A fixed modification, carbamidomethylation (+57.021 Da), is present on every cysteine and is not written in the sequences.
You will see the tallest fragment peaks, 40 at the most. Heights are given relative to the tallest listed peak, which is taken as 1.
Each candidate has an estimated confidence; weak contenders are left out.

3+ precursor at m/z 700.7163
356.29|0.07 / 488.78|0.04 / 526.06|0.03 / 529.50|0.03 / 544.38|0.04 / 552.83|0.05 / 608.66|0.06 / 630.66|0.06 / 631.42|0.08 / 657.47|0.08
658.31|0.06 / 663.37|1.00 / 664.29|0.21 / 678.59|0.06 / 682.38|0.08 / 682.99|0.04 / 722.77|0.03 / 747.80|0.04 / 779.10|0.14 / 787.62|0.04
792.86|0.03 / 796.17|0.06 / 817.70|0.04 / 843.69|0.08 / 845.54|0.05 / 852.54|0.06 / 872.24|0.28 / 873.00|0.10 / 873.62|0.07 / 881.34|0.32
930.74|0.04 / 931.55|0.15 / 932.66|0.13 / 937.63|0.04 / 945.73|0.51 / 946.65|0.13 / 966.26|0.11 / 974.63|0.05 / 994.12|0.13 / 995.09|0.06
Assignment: LPFGEIEVLQENSDLIKR
Match probability: 0.99
Modified residues: none | Chemical formula: C94H154N24O30 | Precursor mass error: +0.4 ppm | Explained intensity: 51% | Cleavages seen: 9 of 17 | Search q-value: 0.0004 | Precursor neutral mass: 2099.127 Da | Order not fixed by the main ion series: E7-Q10, N12-D14, L15-R18
Peak labels: y4 at 529.50 | b5 at 544.38 | b6 at 657.47 | y17^3+ at 663.37 | y13^2+ at 779.10 | y14^2+ at 843.69 | y7 at 845.54 | y15^2+ at 872.24 | y16^2+ at 945.73 | y8 at 974.63 | y17^2+ at 994.12

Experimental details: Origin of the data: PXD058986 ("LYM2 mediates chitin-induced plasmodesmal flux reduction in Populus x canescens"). The sample derives from Populus tremula x Populus alba. For digestion, trypsin was used. Note that the instrument was LTQ Orbitrap Velos. Fragments were measured at unit resolution, so match them within 0.5 m/z.